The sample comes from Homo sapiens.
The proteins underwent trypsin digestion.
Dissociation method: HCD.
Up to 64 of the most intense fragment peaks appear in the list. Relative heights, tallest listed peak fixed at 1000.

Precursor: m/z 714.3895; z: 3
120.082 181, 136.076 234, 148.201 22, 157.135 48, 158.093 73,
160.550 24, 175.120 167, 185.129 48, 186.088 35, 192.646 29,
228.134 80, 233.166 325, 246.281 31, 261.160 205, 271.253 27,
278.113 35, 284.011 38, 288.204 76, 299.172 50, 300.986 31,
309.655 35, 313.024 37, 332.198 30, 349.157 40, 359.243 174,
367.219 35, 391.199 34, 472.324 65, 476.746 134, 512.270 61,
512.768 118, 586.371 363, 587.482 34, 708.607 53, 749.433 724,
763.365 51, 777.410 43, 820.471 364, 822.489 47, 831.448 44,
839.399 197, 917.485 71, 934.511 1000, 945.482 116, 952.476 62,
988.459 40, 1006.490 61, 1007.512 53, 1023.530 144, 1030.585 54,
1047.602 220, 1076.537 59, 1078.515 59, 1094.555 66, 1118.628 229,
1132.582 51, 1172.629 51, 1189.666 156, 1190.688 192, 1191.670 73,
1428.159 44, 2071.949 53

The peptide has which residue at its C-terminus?
Arginine, written R.

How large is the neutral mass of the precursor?
Take the m/z, subtract 1.00728, multiply what remains by 3, and you get 2140.147 Da.

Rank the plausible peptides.
LFATENYLAAINAYNLAIR
Chance of being right: 99%

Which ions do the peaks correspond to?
[(175.120, "y_1"), (288.204, "y_2"), (359.243, "y_3"), (472.324, "y_4"), (586.371, "y_5"), (749.433, "y_6"), (820.471, "y_7"), (934.511, "y_8"), (1047.602, "y_9"), (1118.628, "y_10"), (1189.666, "y_11"), (261.160, "b_2"), (332.198, "b_3"), (839.399, "b_7"), (952.476, "b_8"), (1023.530, "b_9"), (1094.555, "b_10"), (158.093, "y_1-NH3"), (917.485, "y_8-NH3"), (1030.585, "y_9-NH3"), (1172.629, "y_11-NH3"), (1006.490, "b_9-NH3"), (1076.537, "b_10-H2O"), (233.166, "a_2"), (157.135, "internal LA-CO"), (185.129, "internal LA"), (186.088, "internal NA"), (228.134, "internal IN"), (278.113, "internal NY"), (299.172, "internal AIN"), (391.199, "internal NYL"), (120.082, "imm(F)"), (136.076, "imm(Y)")]

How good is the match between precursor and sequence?
Since the calculated m/z is 714.3845, the error works out to +7.0 ppm.

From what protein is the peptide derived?
Dynein axonemal assembly factor 4 (DNAAF4, Q8WXU2), residues 300 to 318.

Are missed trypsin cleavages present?
The peptide contains none.